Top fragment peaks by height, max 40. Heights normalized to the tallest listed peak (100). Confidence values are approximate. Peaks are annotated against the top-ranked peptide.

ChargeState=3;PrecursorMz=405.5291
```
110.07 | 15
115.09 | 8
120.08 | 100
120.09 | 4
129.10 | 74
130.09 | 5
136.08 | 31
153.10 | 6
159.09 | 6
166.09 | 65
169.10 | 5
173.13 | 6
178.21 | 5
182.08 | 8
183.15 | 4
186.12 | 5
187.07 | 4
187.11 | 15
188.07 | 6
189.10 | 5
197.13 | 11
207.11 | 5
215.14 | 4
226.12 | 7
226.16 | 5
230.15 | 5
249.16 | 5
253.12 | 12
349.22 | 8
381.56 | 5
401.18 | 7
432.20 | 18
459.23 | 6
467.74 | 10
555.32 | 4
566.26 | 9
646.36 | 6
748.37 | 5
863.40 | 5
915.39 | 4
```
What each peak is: 166.09: y1+ +F; 253.12: y2+ +S; 230.15: b2+ +KT; 748.37: b7+; 432.20: b8++ +D; 169.10: int(VS-H2O); 186.12: int(GK); 187.07: int(AD); 187.11: int(VS); 120.08: immonium F
Sequence: KTM(ox)DGKADVSF
Certainty: 99%
Other candidates: nothing close
Modifications: oxidation on M3 | Error: +0.5 ppm | Organism: Homo sapiens | Measured neutral mass: 1213.565 Da | Stretches of unproven order: K1-T2, M3-A7

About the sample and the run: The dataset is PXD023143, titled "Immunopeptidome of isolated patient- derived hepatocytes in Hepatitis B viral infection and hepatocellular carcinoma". Organism: Homo sapiens. Recorded for this sample: extract: HLA-I bound peptides (immunoprecipitation). No protease digestion was performed before the peptides were measured. Peptides were fragmented with HCD and the spectra were recorded on Orbitrap Fusion Lumos.